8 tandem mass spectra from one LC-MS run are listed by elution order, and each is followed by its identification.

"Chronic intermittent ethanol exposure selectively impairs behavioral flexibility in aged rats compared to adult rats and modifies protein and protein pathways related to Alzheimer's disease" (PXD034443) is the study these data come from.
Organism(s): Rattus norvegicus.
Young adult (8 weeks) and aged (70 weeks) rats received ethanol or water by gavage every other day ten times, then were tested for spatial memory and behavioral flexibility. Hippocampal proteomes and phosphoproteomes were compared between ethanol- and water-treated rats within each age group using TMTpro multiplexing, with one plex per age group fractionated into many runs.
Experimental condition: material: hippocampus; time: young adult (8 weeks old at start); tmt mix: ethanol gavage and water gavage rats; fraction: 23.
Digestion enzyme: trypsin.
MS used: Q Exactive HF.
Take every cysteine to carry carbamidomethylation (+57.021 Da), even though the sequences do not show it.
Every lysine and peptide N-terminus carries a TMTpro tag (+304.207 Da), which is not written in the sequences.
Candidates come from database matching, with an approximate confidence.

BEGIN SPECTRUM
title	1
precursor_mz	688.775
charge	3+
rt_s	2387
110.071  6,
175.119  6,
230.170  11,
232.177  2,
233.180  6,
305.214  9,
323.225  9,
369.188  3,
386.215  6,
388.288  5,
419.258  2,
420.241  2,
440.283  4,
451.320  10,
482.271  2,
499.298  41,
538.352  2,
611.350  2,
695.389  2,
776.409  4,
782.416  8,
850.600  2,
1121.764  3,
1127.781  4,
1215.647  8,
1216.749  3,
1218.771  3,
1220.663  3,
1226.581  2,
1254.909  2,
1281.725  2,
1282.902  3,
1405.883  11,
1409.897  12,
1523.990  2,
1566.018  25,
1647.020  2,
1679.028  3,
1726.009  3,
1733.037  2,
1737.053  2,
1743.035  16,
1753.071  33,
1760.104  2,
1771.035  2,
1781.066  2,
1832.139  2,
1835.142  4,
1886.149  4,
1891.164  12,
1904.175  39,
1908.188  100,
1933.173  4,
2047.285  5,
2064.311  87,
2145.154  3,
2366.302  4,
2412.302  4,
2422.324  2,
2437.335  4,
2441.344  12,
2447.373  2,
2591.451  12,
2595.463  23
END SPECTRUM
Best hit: LKKPADIPNR (prob. 99%)
PTMs: only the fixed ones; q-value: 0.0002; Protein match: HECT-type E3 ubiquitin transferase (Nedd4l, A0A0G2JUY1); Protein's organism: Rattus norvegicus; Observed mass: 2063.303 Da; Order taken from the database: P4-D6, P8-N9
Ions assigned: 2064.311 prec, 499.298 y4, 1566.018 b6, 305.214 tag ion, 782.416 y7, 175.119 y1, 386.215 y3, 1282.902 b3, 369.188 y3-17, 1647.020 y9, 850.600 b2, 482.271 y4-17, 1254.909 a3

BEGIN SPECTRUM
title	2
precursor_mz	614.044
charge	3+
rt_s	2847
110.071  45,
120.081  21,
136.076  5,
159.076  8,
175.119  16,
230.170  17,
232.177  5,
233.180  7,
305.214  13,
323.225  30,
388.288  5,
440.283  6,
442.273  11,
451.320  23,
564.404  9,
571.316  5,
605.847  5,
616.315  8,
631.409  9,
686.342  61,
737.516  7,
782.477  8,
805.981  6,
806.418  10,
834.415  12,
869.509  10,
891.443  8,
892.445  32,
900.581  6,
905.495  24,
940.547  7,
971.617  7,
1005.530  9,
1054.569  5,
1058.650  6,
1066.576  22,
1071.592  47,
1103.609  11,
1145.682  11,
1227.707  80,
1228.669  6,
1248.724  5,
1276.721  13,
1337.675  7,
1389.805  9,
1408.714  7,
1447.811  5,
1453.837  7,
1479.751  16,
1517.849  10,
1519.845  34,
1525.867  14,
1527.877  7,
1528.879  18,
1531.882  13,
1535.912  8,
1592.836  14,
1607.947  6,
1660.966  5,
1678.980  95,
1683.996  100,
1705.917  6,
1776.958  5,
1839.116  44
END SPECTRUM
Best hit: KYASSMLK (prob. 90%)
PTMs: only the fixed ones; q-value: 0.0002; Protein match: Segment polarity protein dishevelled homolog DVL-1 (Dvl1, Q9WVB9); Protein's organism: Rattus norvegicus; Observed mass: 1839.110 Da; Order taken from the database: none
Ions assigned: 451.320 y1, 1276.721 b6, 305.214 tag ion, 1145.682 b5, 1103.609 y7, 869.509 y5, 1389.805 b7, 564.404 y2, 782.477 y4, 971.617 b3, 737.516 b1, 940.547 y6, 1058.650 b4, 900.581 b2, 136.076 Y immonium, 1248.724 a6

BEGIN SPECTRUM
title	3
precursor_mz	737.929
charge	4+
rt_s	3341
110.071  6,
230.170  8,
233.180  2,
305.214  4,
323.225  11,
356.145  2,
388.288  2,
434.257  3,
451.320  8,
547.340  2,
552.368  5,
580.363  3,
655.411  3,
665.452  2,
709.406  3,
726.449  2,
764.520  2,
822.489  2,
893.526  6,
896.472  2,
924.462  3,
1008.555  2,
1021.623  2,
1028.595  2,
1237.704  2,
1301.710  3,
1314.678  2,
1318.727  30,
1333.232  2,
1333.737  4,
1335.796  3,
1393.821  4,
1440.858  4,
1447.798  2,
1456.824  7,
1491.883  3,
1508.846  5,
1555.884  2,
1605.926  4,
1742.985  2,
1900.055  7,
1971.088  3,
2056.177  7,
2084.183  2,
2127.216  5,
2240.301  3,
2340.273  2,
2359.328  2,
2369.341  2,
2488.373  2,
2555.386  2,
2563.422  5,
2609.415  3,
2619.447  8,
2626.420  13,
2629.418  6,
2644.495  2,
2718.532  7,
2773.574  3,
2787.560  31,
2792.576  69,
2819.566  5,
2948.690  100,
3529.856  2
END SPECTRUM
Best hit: ELGLEKDDKDAIEEK (prob. 90%)
PTMs: only the fixed ones; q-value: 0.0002; Protein match: Lon protease homolog, mitochondrial (Lonp1, Q924S5); Protein's organism: Rattus norvegicus; Observed mass: 2947.687 Da; Order taken from the database: G3-D7
Ions assigned: 2948.690 prec, 451.320 y1, 2056.177 b10, 893.526 y5, 1508.846 b8, 2127.216 b11, 305.214 tag ion, 1393.821 b7, 1440.858 y7, 434.257 b1, 709.406 y3, 2240.301 b12, 580.363 y2, 1555.884 y8, 822.489 y4, 2369.341 b13, 1028.595 b10^2, 547.340 b2, 1008.555 y6

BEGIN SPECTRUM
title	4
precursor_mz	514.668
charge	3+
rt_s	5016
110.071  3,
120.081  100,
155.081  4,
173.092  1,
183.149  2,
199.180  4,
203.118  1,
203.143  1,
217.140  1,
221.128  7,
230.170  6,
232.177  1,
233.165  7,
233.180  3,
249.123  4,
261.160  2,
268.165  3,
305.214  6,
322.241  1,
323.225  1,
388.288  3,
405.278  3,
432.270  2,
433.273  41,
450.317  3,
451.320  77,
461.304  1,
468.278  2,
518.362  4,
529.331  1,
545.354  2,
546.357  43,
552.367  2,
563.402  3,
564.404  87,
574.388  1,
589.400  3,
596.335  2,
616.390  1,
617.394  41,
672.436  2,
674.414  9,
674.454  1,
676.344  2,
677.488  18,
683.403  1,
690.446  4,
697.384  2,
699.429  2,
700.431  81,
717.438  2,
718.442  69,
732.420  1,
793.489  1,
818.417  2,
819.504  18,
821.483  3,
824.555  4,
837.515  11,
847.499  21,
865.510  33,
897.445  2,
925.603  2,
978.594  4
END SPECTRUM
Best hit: QLATFILK (prob. 99%)
PTMs: only the fixed ones; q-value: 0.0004; Protein match: Galactocerebrosidase (Galc, G3V6H1); Protein's organism: Rattus norvegicus; Observed mass: 1540.982 Da; Order taken from the database: none
Ions assigned: 120.081 F immonium, 564.404 y2, 700.431 b4-18, 451.320 y1, 718.442 b4, 546.357 b2, 617.394 b3, 433.273 b1, 865.510 b5, 847.499 b5-18, 677.488 y3, 837.515 a5, 233.165 internal FI-28, 221.128 internal TF-28, 305.214 tag ion, 155.081 internal AT-18, 978.594 b6, 824.555 y4, 690.446 a4, 518.362 a2, 249.123 internal TF, 589.400 a3, 405.278 a1, 925.603 y5, 261.160 internal FI, 173.092 internal AT, 529.331 b2-17

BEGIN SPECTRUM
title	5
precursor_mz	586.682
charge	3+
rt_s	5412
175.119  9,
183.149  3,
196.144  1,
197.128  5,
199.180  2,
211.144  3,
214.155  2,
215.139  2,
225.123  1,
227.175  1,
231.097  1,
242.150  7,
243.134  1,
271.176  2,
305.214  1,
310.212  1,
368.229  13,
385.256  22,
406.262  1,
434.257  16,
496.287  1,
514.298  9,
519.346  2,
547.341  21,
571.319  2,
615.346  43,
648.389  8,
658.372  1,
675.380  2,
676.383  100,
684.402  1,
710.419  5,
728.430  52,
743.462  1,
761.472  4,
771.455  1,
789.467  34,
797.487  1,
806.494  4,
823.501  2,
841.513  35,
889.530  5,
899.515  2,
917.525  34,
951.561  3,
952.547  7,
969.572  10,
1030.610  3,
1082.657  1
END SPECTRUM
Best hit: ELELQILTEPIR (prob. 99%)
PTMs: only the fixed ones; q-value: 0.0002; Protein match: Rho guanine nucleotide exchange factor 7 (Arhgef7, O55043); Protein's organism: Rattus norvegicus; Observed mass: 1757.024 Da; Order taken from the database: P10-I11
Ions assigned: 676.383 b3, 728.430 y6, 615.346 y5, 841.513 y7, 917.525 b5, 789.467 b4, 385.256 y3, 547.341 b2, 434.257 b1, 368.229 y3-17, 969.572 y8, 175.119 y1, 514.298 y4, 648.389 a3, 952.547 y8-17, 242.150 internal LQ, 889.530 a5, 710.419 y6-18, 197.128 internal LT-18, 761.472 a4, 183.149 internal PI-28, 1030.610 b6, 951.561 y8-18, 211.144 internal PI, 823.501 y7-18, 519.346 a2, 199.180 internal IL-28, 214.155 internal LQ-28, 271.176 y2-17, 215.139 internal LT, 899.515 b5-18, 496.287 y4-18, 658.372 b3-18, 406.262 a1, 231.097 internal TE, 771.455 b4-18, 1082.657 y9, 225.123 internal LE-18, 243.134 internal LE, 305.214 tag ion, 227.175 internal IL

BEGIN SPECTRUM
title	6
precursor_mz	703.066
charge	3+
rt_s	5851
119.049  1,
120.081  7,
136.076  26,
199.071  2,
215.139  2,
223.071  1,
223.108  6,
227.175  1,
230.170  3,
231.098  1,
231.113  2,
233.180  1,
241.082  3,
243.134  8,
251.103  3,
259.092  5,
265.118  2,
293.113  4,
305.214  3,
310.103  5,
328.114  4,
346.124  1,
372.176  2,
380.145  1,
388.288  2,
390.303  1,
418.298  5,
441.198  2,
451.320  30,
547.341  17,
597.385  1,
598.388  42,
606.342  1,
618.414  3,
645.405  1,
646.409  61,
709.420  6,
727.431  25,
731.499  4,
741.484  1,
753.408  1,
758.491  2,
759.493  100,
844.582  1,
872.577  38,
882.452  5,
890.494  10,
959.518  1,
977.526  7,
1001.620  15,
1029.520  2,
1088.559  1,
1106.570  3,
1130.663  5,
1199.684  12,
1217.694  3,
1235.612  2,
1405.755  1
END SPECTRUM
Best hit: LEVIIEESYEFK (prob. 99%)
PTMs: only the fixed ones; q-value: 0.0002; Observed mass: 2106.176 Da; Order taken from the database: none
Ions assigned: 759.493 b4, 646.409 b3, 598.388 y2, 872.577 b5, 451.320 y1, 136.076 Y immonium, 727.431 y3, 547.341 b2, 1001.620 b6, 1199.684 b8-18, 890.494 y4, 243.134 internal IE, 120.081 F immonium, 977.526 y5, 223.108 internal SY-28, 709.420 y3-18, 1130.663 b7, 418.298 b1, 259.092 internal EE, 328.114 internal EES-18, 731.499 a4, 293.113 internal YE, 618.414 a3, 241.082 internal EE-18, 305.214 tag ion, 1217.694 b8, 1106.570 y6, 251.103 internal SY, 265.118 internal YE-28, 215.139 internal IE-28, 372.176 internal IEE, 1235.612 y7, 844.582 a5, 380.145 internal ESY, 231.098 internal EE-28, 346.124 internal EES, 1088.559 y6-18, 227.175 internal II, 390.303 a1, 959.518 y5-18, 741.484 b4-18

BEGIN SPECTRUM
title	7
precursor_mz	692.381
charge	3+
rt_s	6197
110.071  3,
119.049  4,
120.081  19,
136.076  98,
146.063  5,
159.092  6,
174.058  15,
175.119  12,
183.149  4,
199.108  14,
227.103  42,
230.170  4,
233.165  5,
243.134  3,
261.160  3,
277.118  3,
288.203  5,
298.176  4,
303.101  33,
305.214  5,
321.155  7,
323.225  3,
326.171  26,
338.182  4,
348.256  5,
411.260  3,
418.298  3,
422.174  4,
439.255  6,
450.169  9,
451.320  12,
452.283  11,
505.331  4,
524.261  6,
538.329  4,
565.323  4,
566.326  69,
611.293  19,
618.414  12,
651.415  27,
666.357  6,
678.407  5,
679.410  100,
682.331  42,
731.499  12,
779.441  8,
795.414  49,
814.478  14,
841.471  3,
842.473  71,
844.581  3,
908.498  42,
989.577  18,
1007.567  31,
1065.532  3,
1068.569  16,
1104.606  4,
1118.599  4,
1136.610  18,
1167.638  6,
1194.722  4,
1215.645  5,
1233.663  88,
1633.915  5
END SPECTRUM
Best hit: FNLYPEVILASWYR (prob. 99%)
PTMs: only the fixed ones; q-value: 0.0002; Observed mass: 2074.121 Da; Order taken from the database: none
Ions assigned: 679.410 b3, 136.076 Y immonium, 1233.663 y10, 842.473 b4, 566.326 b2, 795.414 y6, 227.103 internal PE, 682.331 y5, 908.498 y7, 1007.567 y8, 651.415 a3, 326.171 internal PEV, 611.293 y4, 120.081 F immonium, 1136.610 y9, 1068.569 b6, 814.478 a4, 199.108 internal PE-28, 175.119 y1, 452.283 b1, 321.155 y2-17, 159.092 W immonium, 1167.638 b7, 524.261 y3, 439.255 internal PEVI, 1215.645 y10-18, 305.214 tag ion, 338.182 y2, 538.329 a2, 1118.599 y9-18

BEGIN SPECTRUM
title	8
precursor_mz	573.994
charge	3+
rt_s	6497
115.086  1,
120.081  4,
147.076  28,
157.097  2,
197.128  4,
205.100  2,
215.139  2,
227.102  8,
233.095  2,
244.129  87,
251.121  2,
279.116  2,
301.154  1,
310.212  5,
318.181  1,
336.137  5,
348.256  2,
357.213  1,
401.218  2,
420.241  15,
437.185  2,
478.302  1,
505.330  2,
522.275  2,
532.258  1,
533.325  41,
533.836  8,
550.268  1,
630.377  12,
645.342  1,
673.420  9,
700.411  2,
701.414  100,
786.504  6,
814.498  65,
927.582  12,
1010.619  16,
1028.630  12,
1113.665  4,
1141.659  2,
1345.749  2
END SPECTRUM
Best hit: DLPALLTMFGLPQ (prob. 99%)
PTMs: only the fixed ones; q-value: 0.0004; Protein match: Peroxisomal targeting signal 1 receptor (Pex5, Q2M2R8); Protein's organism: Rattus norvegicus; Observed mass: 1718.960 Da; Order taken from the database: M8-G10
Ions assigned: 701.414 b4, 244.129 y2, 814.498 b5, 533.325 b2, 147.076 y1, 1010.619 b7-18, 420.241 b1, 630.377 b3, 927.582 b6, 1028.630 b7, 673.420 a4, 227.102 y2-17, 786.504 a5, 336.137 internal MFG, 120.081 F immonium, 197.128 internal LT-18, 1345.749 b10-18, 1141.659 b8-18, 233.095 internal TM, 437.185 internal TMFG, 215.139 internal LT, 279.116 internal MF, 505.330 a2, 205.100 internal TM-28, 251.121 internal MF-28, 357.213 y3, 318.181 internal FGL